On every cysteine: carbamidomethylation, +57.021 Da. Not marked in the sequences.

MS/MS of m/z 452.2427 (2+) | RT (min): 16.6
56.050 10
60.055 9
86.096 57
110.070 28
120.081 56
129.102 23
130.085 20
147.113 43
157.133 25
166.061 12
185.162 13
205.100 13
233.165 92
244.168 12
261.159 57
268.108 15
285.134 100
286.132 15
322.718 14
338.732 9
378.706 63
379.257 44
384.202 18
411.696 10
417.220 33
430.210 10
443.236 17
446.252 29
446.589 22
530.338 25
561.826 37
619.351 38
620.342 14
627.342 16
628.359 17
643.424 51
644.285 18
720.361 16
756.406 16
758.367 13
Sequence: FHVEMLK
Match confidence: confident, 99%
Modifications: none; Theoretical neutral mass: 902.4684 Da; Share of listed intensity explained: 44%; Bond coverage: 5 of 6; Protein match: Coiled-coil domain containing 105 (CCDC105, A0A3Q2HKU9); Organism: Equus caballus; Neutral mass: 902.471 Da; Residues whose order the peaks leave open: E4-M5
Annotated peaks:
mz,ion
285.134,b2
378.706,y6++
86.096,imm L/I
120.081,imm F
147.113,y1
619.351,y5
110.070,imm H
129.102,y1-H2O
130.085,y1-NH3
384.202,b3
644.285,b5
443.236,precursor-H2O++
756.406,y6

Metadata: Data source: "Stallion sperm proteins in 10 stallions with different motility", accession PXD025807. In terms of species, the sample is from Equus caballus. Sample conditions: material: spermatozoa; method: reversed-phase UHPLC, positive ESI, Q-TOF, auto MS/MS, label-free. Peptides were produced with trypsin as the protease. The method of fragmentation was CID.